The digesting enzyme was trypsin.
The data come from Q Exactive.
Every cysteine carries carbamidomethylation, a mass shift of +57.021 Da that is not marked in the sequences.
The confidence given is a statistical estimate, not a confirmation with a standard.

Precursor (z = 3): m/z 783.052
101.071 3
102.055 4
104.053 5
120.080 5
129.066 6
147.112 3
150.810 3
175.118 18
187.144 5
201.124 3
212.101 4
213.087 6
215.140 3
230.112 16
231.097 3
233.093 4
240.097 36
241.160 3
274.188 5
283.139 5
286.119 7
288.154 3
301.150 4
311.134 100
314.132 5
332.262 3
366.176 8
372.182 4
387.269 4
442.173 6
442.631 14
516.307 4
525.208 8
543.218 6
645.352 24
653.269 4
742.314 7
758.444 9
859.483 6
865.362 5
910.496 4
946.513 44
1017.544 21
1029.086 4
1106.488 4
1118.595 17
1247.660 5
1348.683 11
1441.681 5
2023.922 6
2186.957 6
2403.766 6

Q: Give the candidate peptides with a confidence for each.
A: [Gln->pyro-Glu]-QQAMTQAASVTETASTIEEIVR
Assignment confidence: high, 99%

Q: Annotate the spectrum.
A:
101.071 → immonium Q
102.055 → immonium E
104.053 → immonium M
175.118 → y1
187.144 → int. TI-CO
201.124 → int. VT
212.101 → a2
213.087 → int. TE-H2O
215.140 → int. TI
230.112 → int. TQ
231.097 → int. TE
233.093 → int. MT
240.097 → b2
274.188 → y2
283.139 → a3
288.154 → int. SVT
301.150 → int. TQA
311.134 → b3
372.182 → int. TQAA
387.269 → y3
442.173 → b4
516.307 → y4
525.208 → b5-H2O
543.218 → b5
645.352 → y5
653.269 → b6-H2O
742.314 → b7
758.444 → y6
859.483 → y7
946.513 → y8
1017.544 → y9
1118.595 → y10
1247.660 → y11
1348.683 → y12